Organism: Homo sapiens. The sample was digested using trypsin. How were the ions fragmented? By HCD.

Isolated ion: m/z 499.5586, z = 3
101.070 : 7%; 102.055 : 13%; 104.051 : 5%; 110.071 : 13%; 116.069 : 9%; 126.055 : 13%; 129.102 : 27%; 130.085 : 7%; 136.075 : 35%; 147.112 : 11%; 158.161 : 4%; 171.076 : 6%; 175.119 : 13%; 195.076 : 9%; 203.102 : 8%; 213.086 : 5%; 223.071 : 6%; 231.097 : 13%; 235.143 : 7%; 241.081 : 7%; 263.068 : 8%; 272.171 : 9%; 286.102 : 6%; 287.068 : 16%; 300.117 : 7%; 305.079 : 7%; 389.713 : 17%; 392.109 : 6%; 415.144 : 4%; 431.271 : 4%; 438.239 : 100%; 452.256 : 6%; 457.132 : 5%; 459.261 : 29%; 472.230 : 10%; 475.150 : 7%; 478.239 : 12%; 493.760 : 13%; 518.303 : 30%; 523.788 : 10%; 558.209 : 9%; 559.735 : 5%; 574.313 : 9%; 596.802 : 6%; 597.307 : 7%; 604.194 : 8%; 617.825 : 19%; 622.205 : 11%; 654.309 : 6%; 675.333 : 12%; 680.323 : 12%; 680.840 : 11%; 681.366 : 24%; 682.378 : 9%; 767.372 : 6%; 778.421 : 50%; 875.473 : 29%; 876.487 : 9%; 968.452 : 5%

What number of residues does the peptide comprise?
Residues: 12.

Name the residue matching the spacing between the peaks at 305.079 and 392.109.
A difference of 87.030 is observed; it matches serine (S), residue mass 87.032.

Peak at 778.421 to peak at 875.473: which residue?
The match is proline (P): gap 97.052, residue mass 97.053.

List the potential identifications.
1. [Acetyl]-M[Oxidation]DSTEPPYSQKR 0.99

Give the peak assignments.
{"imm Q": 101.070, "imm E": 102.055, "imm M": 104.051, "imm Y": 136.075, "y1": 175.119, "internal TE-28": 203.102, "internal TE-18": 213.086, "internal TE": 231.097, "b2-64": 241.081, "b2-18": 287.068, "b2": 305.079, "y6(2+)": 389.713, "b3": 392.109, "y3": 431.271, "y7(2+)": 438.239, "b4-18": 475.150, "y8-18(2+)": 493.760, "y4": 518.303, "y10(2+)": 596.802, "y10(2+) 13C": 597.307, "b5-18": 604.194, "b5": 622.205, "y11(2+)": 654.309, "y5": 681.366, "y6": 778.421, "y7": 875.473}

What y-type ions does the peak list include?
y1, y3, y4, y5, y6, y7, y10 and y11.

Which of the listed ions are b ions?
b2, b3 and b5.

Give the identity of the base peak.
m/z 438.239 corresponds to y7(2+), i.e. the last 7 residues (PPYSQKR), charge 2+.

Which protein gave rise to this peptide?
Elongation factor 1-alpha 1 (EEF1A1, P68104), residues 155 to 166; number of other genes with the same peptide: 1.